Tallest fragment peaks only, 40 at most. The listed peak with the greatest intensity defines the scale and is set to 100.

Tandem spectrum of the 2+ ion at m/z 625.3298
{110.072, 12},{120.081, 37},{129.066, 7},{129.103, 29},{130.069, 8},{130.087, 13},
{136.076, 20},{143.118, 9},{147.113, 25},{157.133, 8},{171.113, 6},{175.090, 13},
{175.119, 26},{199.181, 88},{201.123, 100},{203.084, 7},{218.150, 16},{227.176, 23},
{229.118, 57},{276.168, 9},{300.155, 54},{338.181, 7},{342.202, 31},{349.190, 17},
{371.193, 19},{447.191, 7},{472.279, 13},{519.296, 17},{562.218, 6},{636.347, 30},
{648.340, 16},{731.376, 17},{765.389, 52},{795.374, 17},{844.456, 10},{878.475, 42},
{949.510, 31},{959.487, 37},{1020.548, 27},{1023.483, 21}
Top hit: LLDIM(+15.99)EGLMAK
P(correct): 0.99
Share of listed intensity explained: 64%
Measured neutral mass: 1248.645 Da
Labelled peaks:
ion	m/z
y1-18	129.103
y1-17	130.087
int GL-28	143.118
y1	147.113
int GL	171.113
int MA-28	175.090
a2	199.181
y2-17	201.123
int MA	203.084
y2	218.150
b2	227.176
int LD	229.118
int EGL	300.155
b3	342.202
y3	349.190
int IM(+15.99)EG	447.191
y5	519.296
y6	648.340
y7-64	731.376
y7	795.374
y8-64	844.456
y9-64	959.487
y9	1023.483

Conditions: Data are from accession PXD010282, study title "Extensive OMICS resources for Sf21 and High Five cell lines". Species listed for the study: Spodoptera frugiperda and Trichoplusia ni. Conditions of this sample: strain: Sf21; material: cells; extract: tryptic peptides, high pH reversed-phase prefractionated; method: MaxQuant Andromeda peak list, HCD FTMS. Protein cleavage by trypsin. Note that fragments of known charge are reported as if singly charged.